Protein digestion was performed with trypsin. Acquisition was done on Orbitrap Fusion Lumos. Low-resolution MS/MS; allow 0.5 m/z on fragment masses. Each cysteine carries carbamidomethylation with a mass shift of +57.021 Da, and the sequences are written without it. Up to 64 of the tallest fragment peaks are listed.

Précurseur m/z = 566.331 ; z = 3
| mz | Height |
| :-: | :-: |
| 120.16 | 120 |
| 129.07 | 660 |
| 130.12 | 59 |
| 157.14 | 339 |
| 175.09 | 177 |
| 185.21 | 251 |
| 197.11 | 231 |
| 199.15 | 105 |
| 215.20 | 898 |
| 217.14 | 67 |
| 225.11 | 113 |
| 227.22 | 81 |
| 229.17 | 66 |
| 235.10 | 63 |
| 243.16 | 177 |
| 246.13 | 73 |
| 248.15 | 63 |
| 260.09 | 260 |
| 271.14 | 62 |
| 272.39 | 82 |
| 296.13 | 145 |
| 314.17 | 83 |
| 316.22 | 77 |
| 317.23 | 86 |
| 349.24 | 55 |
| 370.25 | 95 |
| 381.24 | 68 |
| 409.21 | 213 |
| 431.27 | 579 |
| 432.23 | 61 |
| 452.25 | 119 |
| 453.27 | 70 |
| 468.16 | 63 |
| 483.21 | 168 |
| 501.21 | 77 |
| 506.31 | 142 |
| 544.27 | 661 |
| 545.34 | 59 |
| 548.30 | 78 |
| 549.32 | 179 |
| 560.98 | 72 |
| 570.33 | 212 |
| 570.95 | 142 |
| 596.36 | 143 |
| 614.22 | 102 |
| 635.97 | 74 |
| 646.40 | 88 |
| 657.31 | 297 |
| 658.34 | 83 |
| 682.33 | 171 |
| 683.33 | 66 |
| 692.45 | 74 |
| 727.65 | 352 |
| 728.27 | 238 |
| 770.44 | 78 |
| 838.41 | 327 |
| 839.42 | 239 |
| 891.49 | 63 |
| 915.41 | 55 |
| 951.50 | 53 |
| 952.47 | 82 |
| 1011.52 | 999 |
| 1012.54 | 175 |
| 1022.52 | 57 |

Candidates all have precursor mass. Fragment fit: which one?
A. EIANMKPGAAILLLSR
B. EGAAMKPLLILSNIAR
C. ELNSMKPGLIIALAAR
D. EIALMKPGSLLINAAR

D, namely EIALMKPGSLLINAAR.

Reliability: 0.99
Fragment matches: 1011.52: y10; 215.20: a2; 544.27: y5; 431.27: y4; 727.65: y14^2+; 157.14: y1-H2O; 657.31: y6; 409.21: b4-H2O; 570.33: y11^2+; 175.09: y1; 243.16: b2; 1012.54: y10 iso1; 682.33: b13-NH3^2+ or b13-H2O^2+; 296.13: b3-H2O; 506.31: y10^2+; 225.11: b2-H2O; 317.23: y3; 314.17: b3; 658.34: y6 iso1; 770.44: y7; 635.97: y12^2+; 692.45: y13^2+; 246.13: y2; 229.17: y2-NH3; 432.23: y4 iso1; 545.34: y5 iso1; 1022.52: b10-H2O